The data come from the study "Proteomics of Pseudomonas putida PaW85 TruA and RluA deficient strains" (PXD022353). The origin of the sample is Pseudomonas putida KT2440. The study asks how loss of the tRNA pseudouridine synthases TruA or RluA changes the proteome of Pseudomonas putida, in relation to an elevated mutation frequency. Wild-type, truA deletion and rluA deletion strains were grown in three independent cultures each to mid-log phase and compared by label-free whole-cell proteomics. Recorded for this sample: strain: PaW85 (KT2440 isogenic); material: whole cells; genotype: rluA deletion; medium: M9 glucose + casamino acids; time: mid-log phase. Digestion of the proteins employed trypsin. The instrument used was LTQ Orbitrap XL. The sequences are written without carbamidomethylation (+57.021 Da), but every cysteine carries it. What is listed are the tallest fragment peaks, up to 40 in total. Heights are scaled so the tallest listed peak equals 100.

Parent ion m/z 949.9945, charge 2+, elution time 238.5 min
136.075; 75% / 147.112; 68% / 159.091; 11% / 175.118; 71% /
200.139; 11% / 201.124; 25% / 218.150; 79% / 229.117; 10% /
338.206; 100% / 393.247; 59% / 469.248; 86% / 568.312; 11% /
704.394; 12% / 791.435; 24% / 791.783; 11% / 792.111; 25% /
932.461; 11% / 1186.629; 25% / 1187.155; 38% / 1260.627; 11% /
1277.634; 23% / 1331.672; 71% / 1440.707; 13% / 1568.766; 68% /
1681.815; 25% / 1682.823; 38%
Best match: (-17.03)-QLLMVAGFDRYYQIAK
Confidence in the match: confident, 99%
PTMs: cyclisation to pyroglutamate on the N-terminus; Theoretical neutral mass: 1897.9760 Da; Share of listed intensity explained: 70%; Bonds covered: 9 of 15; Source protein: Aspartate--tRNA(Asp/Asn) ligase (aspS, Q88NJ4); Position in protein: 202-217; Species: Pseudomonas putida; Stretches of unproven order: Q1-L3, G7-Y11
Fragment ions:
136.075; 75% <imm Y> / 147.112; 68% <y1+> / 159.091; 11% <?> / 175.118; 71% <?> /
200.139; 11% <y2-H2O+> / 201.124; 25% <y2-NH3+> / 218.150; 79% <y2+> / 229.117; 10% <?> /
338.206; 100% <b3+> / 393.247; 59% <?> / 469.248; 86% <b4+> / 568.312; 11% <b5+> /
704.394; 12% <?> / 791.435; 24% <?> / 791.783; 11% <?> / 792.111; 25% <?> /
932.461; 11% <?> / 1186.629; 25% <?> / 1187.155; 38% <?> / 1260.627; 11% <y10+> /
1277.634; 23% <b11+> / 1331.672; 71% <y11+> / 1440.707; 13% <b12+> / 1568.766; 68% <b13+> /
1681.815; 25% <b14+> / 1682.823; 38% <b14+ 13C>